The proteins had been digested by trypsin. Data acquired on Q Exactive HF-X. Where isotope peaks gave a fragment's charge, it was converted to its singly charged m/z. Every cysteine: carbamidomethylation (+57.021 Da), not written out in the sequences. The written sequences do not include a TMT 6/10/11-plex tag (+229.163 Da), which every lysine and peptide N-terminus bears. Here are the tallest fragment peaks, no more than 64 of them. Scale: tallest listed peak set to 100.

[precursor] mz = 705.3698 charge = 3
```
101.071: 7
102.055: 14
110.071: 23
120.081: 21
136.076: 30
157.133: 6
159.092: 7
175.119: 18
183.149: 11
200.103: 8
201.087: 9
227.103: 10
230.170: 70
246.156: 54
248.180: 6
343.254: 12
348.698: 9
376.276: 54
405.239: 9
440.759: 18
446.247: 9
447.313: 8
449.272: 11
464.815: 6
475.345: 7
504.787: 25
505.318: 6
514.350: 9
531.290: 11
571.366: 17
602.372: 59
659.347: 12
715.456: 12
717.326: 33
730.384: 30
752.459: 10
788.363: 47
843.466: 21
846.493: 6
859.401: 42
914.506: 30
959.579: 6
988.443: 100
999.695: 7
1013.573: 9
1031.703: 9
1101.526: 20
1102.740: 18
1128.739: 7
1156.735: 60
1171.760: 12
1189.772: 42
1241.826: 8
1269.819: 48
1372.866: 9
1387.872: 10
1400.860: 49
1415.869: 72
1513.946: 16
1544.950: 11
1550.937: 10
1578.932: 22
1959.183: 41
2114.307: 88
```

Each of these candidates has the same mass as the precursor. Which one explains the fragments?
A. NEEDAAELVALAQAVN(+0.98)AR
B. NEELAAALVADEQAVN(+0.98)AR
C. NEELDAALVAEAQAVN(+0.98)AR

Select A (NEEDAAELVALAQAVN(+0.98)AR).

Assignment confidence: secure
Peak identities: 101.071 imm. Q; 102.055 imm. E; 175.119 y1; 230.170 intact tag; 246.156 y2; 531.290 y5; 659.347 y6; 717.326 b4; 730.384 y7; 788.363 b5; 843.466 y8; 859.401 b6; 914.506 y9; 988.443 b7; 1013.573 y10; 1101.526 b8